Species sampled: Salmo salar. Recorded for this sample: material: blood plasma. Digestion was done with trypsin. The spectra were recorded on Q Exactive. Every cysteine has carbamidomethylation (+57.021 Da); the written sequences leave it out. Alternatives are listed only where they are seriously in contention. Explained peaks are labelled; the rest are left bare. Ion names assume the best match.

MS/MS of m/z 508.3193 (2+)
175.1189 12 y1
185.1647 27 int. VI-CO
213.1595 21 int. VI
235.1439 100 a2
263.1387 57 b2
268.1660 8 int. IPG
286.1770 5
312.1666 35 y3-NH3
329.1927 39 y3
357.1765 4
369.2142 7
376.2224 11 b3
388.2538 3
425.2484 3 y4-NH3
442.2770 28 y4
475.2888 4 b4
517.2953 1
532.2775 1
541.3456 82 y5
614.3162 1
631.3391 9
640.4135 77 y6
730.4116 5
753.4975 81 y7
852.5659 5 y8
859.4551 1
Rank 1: YVIVVIPGR
Estimated confidence: 99%
Formula: C49H82N12O11
Calculated mass: 1014.6226 Da
Error: +1.4 ppm
Matched intensity: 94%
Backbone bonds with an ion: 7 of 8
Organism: Salmo salar
Order not fixed by the main ion series: P7-G8